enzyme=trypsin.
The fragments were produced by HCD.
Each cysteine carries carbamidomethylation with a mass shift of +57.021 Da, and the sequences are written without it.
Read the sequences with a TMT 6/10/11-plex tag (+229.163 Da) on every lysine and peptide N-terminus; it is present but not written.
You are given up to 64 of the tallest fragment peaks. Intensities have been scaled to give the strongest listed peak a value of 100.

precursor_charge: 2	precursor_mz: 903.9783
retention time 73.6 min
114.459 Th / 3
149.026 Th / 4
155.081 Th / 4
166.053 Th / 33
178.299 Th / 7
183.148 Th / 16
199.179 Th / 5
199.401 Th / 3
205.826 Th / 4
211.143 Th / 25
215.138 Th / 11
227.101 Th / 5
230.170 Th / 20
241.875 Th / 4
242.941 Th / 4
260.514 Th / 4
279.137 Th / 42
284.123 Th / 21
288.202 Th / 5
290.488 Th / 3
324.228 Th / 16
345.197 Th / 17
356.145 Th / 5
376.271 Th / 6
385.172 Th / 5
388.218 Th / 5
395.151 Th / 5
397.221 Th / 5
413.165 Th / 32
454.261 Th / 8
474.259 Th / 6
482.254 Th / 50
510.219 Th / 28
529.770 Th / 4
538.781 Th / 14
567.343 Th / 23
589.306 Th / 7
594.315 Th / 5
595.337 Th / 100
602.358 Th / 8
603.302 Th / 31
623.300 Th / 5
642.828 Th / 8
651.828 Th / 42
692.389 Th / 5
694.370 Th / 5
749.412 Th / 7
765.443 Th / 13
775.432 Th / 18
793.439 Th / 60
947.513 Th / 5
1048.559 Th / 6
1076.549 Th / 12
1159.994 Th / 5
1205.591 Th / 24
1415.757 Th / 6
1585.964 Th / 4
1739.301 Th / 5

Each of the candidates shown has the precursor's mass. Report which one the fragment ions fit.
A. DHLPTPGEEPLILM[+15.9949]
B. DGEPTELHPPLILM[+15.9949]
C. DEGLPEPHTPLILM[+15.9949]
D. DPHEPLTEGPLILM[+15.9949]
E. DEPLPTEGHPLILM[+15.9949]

DHLPTPGEEPLILM[+15.9949] (A).

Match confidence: very strong
What each peak is: 166.053 [y1] | 279.137 [y2] | 602.358 [y5] | 345.197 [b1] | 482.254 [b2] | 595.337 [b3] | 692.389 [b4] | 793.439 [b5] | 947.513 [b7] | 474.259 [b7 2+] | 1076.549 [b8] | 538.781 [b8 2+] | 1205.591 [b9] | 603.302 [b9 2+] | 651.828 [b10 2+] | 215.138 [y2-CH4SO] | 775.432 [b5-H2O] | 529.770 [b8-H2O 2+] | 642.828 [b10-H2O 2+] | 454.261 [a2] | 567.343 [a3] | 765.443 [a5] | 1048.559 [a8] | 155.081 [internal-PG] | 183.148 [internal-LP-CO] | 211.143 [internal-LP] | 227.101 [internal-EP] | 284.123 [internal-PGE] | 324.228 [internal-PLI] | 356.145 [internal-EEP] | 385.172 [internal-TPGE] | 413.165 [internal-PGEE] | 510.219 [internal-PGEEP] | 623.300 [internal-PGEEPL] | 230.170 [intact tag]